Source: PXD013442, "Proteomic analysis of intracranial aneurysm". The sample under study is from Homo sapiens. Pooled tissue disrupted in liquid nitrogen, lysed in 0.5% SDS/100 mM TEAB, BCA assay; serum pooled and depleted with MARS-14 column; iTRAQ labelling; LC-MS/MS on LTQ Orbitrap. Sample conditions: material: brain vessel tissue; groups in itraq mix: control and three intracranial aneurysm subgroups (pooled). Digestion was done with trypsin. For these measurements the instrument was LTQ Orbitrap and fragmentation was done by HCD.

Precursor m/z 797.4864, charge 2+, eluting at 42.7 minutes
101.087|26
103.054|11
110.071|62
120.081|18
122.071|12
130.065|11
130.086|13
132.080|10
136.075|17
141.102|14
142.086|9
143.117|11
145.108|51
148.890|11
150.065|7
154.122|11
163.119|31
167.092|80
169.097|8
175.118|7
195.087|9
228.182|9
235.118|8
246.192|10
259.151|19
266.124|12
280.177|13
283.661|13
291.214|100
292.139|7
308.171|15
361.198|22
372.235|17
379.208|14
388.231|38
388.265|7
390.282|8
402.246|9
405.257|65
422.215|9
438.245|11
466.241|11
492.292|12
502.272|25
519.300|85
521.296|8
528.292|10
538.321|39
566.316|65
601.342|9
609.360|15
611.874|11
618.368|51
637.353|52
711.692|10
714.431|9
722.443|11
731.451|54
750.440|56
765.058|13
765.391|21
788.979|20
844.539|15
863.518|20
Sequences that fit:
  (itraq4)-NLH(cam)ALILVNNK(itraq4) (fairly confident, 90%)
Precursor error: -1.5 ppm
Species: Homo sapiens
Order not shown by the fragments: none
Annotation: 291.214 -> y1, 405.257 -> y2, 519.300 -> y3, 618.368 -> y4, 731.451 -> y5, 844.539 -> y6, 611.874 -> y9(2+), 259.151 -> b1, 372.235 -> b2, 566.316 -> b3, 637.353 -> b4, 750.440 -> b5, 863.518 -> b6, 388.231 -> y2-NH3, 502.272 -> y3-NH3, 601.342 -> y4-NH3, 714.431 -> y5-NH3, 538.321 -> a3, 609.360 -> a4, 722.443 -> a5, 788.979 -> precursor-NH3(2+), 266.124 -> internal-H(cam)A, 280.177 -> internal-LH(cam)-CO, 308.171 -> internal-LH(cam), 379.208 -> internal-LH(cam)A, 492.292 -> internal-LH(cam)AL, 110.071 -> Imm-H, 145.108 -> cleaved tag